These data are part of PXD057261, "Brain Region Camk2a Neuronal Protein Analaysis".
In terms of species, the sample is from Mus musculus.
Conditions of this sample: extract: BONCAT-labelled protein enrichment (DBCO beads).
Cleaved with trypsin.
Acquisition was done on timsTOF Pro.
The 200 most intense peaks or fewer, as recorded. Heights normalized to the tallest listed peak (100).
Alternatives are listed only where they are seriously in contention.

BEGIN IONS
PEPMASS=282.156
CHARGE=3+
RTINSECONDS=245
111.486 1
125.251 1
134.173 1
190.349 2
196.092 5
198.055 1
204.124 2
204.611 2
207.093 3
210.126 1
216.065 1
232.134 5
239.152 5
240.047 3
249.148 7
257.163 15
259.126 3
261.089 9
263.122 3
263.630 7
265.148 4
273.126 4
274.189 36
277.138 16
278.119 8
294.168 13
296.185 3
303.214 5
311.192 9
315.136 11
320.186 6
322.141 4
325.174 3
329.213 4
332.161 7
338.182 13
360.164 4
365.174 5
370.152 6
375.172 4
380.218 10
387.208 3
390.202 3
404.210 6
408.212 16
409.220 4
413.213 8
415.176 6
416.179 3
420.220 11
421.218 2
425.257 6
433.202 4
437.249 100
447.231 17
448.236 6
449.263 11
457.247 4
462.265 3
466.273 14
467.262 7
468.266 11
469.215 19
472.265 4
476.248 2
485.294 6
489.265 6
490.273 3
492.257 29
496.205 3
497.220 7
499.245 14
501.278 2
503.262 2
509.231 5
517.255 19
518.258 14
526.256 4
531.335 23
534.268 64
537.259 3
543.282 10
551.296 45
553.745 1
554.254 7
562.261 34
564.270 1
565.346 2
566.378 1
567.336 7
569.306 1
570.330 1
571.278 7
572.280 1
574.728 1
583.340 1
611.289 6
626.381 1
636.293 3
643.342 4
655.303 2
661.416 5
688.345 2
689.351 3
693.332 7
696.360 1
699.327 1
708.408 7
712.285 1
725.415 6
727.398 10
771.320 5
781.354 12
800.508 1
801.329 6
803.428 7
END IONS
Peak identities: 437.249 y(3), 534.268 y(5)-NH3, 551.296 y(5), 274.189 y(2), 408.212 b(4), 277.138 b(2)-NH3, 257.163 y(2)-NH3, 294.168 b(2), 420.220 y(3)-NH3, 543.282 a(5), 380.218 a(4), 571.278 b(5), 554.254 b(5)-NH3, 415.176 int HGGY, 196.092 b(4)-NH3(2+), 390.202 b(4)-H2O, 416.179 int HGGY iso1, 688.345 y(6), 204.611 b(4)(2+), 572.280 b(5) iso1
Best match: RHGGYVR (possible, 45%); RHGYGVR (unlikely, 15%)
The peaks leave doubt about the order of one residue pair.
Observed mass: 843.446 Da